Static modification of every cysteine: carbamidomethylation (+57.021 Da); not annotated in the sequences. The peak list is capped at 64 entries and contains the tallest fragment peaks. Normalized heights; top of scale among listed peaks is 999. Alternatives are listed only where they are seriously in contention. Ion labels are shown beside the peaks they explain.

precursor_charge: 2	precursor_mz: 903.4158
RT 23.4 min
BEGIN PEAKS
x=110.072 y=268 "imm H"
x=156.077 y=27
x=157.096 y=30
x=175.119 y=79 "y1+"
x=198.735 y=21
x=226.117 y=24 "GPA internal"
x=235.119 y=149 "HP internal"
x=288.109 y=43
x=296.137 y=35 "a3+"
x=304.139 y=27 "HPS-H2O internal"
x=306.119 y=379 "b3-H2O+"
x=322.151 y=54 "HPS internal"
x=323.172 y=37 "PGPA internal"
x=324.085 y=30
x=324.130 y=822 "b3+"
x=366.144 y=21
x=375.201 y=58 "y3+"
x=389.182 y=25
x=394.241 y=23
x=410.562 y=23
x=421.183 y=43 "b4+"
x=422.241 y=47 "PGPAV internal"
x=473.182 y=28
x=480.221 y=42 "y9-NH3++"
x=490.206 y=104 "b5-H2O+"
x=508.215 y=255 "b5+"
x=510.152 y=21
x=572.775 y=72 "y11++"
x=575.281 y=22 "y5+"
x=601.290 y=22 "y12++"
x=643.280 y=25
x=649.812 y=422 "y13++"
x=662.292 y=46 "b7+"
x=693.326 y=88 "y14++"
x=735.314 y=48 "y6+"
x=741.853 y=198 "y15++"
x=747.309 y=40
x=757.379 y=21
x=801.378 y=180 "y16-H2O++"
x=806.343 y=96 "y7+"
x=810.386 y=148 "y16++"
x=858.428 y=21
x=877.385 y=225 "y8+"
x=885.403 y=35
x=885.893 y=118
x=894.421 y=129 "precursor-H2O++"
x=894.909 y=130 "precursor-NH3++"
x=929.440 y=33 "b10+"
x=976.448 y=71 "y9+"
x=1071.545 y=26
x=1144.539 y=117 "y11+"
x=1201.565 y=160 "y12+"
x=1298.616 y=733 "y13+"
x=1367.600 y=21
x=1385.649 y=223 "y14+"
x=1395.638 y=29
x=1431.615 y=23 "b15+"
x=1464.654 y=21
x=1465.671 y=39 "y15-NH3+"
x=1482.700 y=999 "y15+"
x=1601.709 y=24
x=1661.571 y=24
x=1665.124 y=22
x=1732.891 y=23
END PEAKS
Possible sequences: {"GEHPSPGPAVAACAEAER": "very high, 99%"}
Calculated monoisotopic mass: 1804.8162 Da; Precursor mass error: +0.4 ppm; Order not fixed by the main ion series: G1-E2, P8-A9, A14-E15, A16-E17

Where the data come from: Sample details: run type: standard. Dissociation method: HCD. The peptides are synthetic standards.